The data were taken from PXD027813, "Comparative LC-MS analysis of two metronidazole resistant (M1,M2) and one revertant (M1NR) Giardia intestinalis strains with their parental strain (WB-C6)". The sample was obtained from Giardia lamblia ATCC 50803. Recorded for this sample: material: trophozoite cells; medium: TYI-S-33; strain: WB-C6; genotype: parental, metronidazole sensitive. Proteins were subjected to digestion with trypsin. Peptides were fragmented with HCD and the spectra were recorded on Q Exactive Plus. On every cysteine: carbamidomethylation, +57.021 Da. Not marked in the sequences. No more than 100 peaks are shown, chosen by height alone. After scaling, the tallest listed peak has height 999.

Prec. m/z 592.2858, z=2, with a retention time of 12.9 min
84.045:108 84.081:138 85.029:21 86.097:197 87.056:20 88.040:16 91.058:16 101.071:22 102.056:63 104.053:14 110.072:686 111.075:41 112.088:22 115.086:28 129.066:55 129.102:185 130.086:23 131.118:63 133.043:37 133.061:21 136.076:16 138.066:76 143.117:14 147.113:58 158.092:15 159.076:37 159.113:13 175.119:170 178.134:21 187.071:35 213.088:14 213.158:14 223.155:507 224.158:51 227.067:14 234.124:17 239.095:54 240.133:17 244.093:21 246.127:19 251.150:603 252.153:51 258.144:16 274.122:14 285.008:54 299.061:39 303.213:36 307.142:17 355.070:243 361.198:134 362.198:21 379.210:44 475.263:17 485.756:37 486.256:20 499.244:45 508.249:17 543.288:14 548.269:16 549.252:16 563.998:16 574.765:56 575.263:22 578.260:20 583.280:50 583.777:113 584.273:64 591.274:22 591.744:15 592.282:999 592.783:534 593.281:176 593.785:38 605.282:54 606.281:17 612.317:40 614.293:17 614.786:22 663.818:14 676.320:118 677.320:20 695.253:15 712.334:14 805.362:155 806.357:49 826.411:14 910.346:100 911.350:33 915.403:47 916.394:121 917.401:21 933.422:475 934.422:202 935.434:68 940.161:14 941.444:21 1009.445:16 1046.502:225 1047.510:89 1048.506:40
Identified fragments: y1 (175.119) | y5 (605.282) | y6 (676.320) | y7 (805.362) | y8 (933.422) | y9 (1046.502) | b2 (251.150) | b3 (379.210) | b4 (508.249) | b9 (1009.445) | y1-NH3 (158.092) | y8-H2O (915.403) | y8-NH3 (916.394) | b3-H2O (361.198) | a2 (223.155) | precursor-H2O(2+) (583.280) | precursor-NH3(2+) (583.777) | precursor(2+) (592.282) | int AG (129.066) | Imm-E-H2O (84.045) | Imm-L/I (86.097) | Imm-N (87.056) | Imm-Q (101.071) | Imm-E (102.056) | Imm-H (110.072) | Imm-R-NH3 (112.088) | Imm-C(cam) (133.043) | Imm-H iso1 (111.075) | a2 iso1 (224.158) | b2 iso1 (252.153) | b3-H2O iso1 (362.198) | precursor-NH3(2+) iso1 (584.273) | precursor(2+) iso1 (592.783) | precursor(2+) iso2 (593.281) | precursor(2+) iso3 (593.785) | y5 iso1 (606.281) | y6 iso1 (677.320) | y8-NH3 iso1 (917.401) | y8 iso1 (934.422) | y8 iso2 (935.434) | y9 iso1 (1047.510) | y9 iso2 (1048.506)
Shortlist:
#1 HLQEAGCVNR - 99%
Share of listed intensity explained: 76% | Cleavages seen: 6 of 9 | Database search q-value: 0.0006 | Protein match: Ankyrin repeat protein 1 (GL50803_00103783, A8BVE9) | Position in protein: 42-51 | Organism: Giardia intestinalis | Neutral mass: 1182.557 Da